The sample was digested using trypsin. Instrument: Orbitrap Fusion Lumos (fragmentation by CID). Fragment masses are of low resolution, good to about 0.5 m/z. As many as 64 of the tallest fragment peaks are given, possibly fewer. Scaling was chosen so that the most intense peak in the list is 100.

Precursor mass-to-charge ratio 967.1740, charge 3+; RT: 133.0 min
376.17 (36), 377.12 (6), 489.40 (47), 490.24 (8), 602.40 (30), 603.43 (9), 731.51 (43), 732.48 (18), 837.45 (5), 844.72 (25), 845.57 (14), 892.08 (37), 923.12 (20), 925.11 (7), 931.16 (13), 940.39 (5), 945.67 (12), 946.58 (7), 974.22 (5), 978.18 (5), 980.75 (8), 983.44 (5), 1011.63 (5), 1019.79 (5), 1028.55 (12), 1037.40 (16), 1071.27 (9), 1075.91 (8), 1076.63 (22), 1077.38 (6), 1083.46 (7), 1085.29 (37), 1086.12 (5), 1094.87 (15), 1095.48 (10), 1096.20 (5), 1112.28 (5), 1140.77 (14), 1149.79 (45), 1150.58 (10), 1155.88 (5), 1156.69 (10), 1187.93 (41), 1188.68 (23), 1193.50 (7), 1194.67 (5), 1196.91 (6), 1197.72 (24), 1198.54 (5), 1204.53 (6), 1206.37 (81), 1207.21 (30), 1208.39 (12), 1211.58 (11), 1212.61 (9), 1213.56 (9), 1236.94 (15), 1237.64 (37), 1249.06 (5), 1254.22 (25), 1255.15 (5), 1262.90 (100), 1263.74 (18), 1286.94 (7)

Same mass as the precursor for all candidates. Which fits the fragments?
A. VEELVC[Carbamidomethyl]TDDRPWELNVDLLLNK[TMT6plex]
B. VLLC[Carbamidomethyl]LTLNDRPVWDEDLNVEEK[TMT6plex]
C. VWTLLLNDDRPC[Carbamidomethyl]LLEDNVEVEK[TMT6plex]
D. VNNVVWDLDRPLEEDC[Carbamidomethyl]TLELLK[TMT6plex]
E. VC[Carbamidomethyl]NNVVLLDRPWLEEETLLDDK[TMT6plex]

Final answer: D, VNNVVWDLDRPLEEDC[Carbamidomethyl]TLELLK[TMT6plex]. The counts of b and y ions that match are 7 for A, 8 for B, 5 for C, 21 for D and 5 for E.

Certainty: very strong, 99%
Identified fragments:
1262.90: b21++
1206.37: b20++
489.40: y2
1149.79: b19++
731.51: y4
1187.93: y17++
1085.29: b18++
1237.64: y18++
376.17: y1
602.40: y3
844.72: y5
923.12: y13++
732.48: y4 13C
1037.40: y15++ or b9-H2O
1094.87: y16++
845.57: y5 13C
1140.77: b19-H2O++
945.67: y6
1211.58: b10
1212.61: b10 13C
603.43: y3 13C
980.75: y14++
490.24: y2 13C
1286.94: y19++
946.58: y6 13C
377.12: y1 13C
940.39: b8
978.18: b16++